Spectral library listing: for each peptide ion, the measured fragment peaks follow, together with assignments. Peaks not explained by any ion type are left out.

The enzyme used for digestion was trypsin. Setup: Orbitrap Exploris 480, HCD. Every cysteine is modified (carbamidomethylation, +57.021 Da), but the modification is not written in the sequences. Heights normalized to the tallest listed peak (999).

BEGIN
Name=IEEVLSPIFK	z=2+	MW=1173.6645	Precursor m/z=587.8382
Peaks
[102.055, 95] "Imm-E"
[120.081, 166] "Imm-F"
[129.102, 70] "y1-H2O"
[130.087, 51] "y1-NH3"
[147.113, 106] "y1"
[173.129, 29] "LS-CO internal"
[183.113, 56] "LS-H2O internal"
[183.149, 48] "PI-CO internal"
[185.165, 40] "VL-CO internal"
[201.123, 139] "LS internal"
[211.144, 44] "PI internal"
[213.160, 29] "VL internal"
[215.139, 999] "a2"
[229.118, 69] "EV internal"
[231.098, 26] "EE-CO internal"
[241.082, 37] "EE-H2O internal"
[243.134, 881] "b2"
[259.092, 123] "EE internal"
[276.171, 30] "y2-H2O"
[280.166, 23] "LSP-H2O internal"
[282.181, 104] "VLS-H2O internal"
[294.181, 200] "y2"
[298.177, 48] "LSP internal"
[300.192, 62] "VLS internal"
[340.150, 56] "EEV-H2O internal"
[354.166, 18] "b3-H2O"
[358.161, 65] "EEV internal"
[358.214, 35] "PIF internal"
[372.176, 346] "b3"
[429.234, 18] "EVLS internal"
[443.249, 41] "a4"
[445.245, 38] "SPIF internal"
[453.239, 19] "b4-H2O"
[471.244, 97] "b4"
[504.318, 480] "y4"
[573.340, 27] "y5-H2O"
[591.350, 481] "y5"
[686.426, 26] "y6-H2O"
[687.410, 18] "y6-NH3"
[704.434, 549] "y6"
[768.416, 21] "b7"
[803.504, 378] "y7"
[914.532, 95] "y8-H2O"
[932.545, 904] "y8"
[1043.575, 69] "y9-H2O"
[1061.591, 323] "y9"
END
Estimated confidence: 99%

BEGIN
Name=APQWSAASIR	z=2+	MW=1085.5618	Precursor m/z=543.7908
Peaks
[101.071, 476] "Imm-Q"
[141.102, 319] "a2"
[159.091, 33] "Imm-W"
[169.097, 246] "b2"
[175.119, 142] "y1"
[279.146, 56] "b3-H2O"
[297.158, 122] "b3"
[375.234, 56] "y3"
[412.196, 57] "PQW internal"
[446.271, 145] "y4"
[450.737, 123] "y8-H2O++"
[455.237, 58] "a4"
[483.232, 62] "b4"
[499.755, 57] "y9-NH3++"
[508.269, 313] "y9++"
[517.307, 204] "y5"
[604.340, 703] "y6"
[772.412, 29] "y7-H2O"
[790.419, 999] "y7"
[901.455, 139] "y8-NH3"
[918.477, 487] "y8"
END
Estimated confidence: 99%

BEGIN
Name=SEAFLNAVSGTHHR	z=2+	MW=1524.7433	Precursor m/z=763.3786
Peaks
[110.071, 239] "Imm-H"
[120.081, 133] "Imm-F"
[175.118, 437] "y1"
[189.085, 106] "a2"
[217.081, 567] "b2"
[288.119, 849] "b3"
[312.178, 233] "y2"
[407.192, 266] "a4"
[435.188, 216] "b4"
[446.239, 73] "AFLN internal"
[449.236, 107] "y3"
[530.258, 90] "b5-H2O"
[546.283, 109] "y10++"
[607.307, 293] "y5"
[694.339, 786] "y6"
[733.351, 126] "b7"
[793.403, 699] "y7"
[864.438, 493] "y8"
[961.478, 90] "y9-NH3"
[978.490, 999] "y9"
[1091.581, 493] "y10"
[1238.651, 124] "y11"
[1309.653, 96] "y12"
END
Estimated confidence: 99%

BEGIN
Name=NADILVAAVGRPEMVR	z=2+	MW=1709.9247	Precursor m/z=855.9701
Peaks
[158.093, 95] "a2"
[175.118, 699] "y1"
[186.087, 230] "b2"
[301.115, 180] "b3"
[405.225, 234] "y3"
[414.198, 292] "b4"
[527.286, 112] "b5"
[626.352, 126] "b6"
[631.330, 250] "y5"
[705.917, 760] "y13++"
[763.427, 108] "y14++"
[827.427, 260] "y7-NH3"
[844.452, 110] "y7"
[847.455, 999] "precursor-NH3++"
[926.484, 123] "y8-NH3"
[997.523, 184] "y9-NH3"
[1068.555, 322] "y10-NH3"
[1080.613, 187] "b11"
[1085.595, 136] "y10"
[1167.615, 168] "y11-NH3"
[1306.721, 227] "b13"
[1536.825, 331] "b15"
END
Estimated confidence: 99%

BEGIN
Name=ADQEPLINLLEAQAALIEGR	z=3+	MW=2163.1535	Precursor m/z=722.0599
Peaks
[101.070, 482] "Imm-Q"
[102.054, 132] "Imm-E"
[159.076, 87] "a2"
[175.118, 214] "y1"
[183.149, 78] "PL-CO internal"
[185.129, 102] "AL internal"
[187.071, 183] "b2"
[199.180, 189] "LI-CO internal"
[200.102, 263] "AQ internal"
[211.144, 180] "PL internal"
[215.139, 122] "LE-CO internal"
[227.175, 148] "LI internal"
[228.134, 152] "IN internal"
[232.140, 385] "y2"
[243.133, 169] "LE internal"
[244.092, 138] "DQ internal"
[258.108, 355] "QE internal"
[271.141, 102] "AQA internal"
[315.129, 332] "b3"
[341.217, 197] "LIN internal"
[361.182, 397] "y3"
[373.134, 125] "DQE internal"
[444.169, 513] "b4"
[470.260, 103] "NLLE internal"
[474.267, 401] "y4"
[551.350, 103] "PLINL internal"
[587.348, 507] "y5"
[654.311, 150] "b6"
[658.384, 999] "y6"
[664.437, 155] "PLINLL internal"
[729.421, 971] "y7"
[767.392, 343] "b7"
[857.476, 460] "y8"
[864.396, 98] "b8-NH3"
[881.438, 349] "b8"
[928.515, 432] "y9"
[994.523, 369] "b9"
[1057.555, 642] "y10"
[1170.637, 151] "y11"
END
Estimated confidence: 99%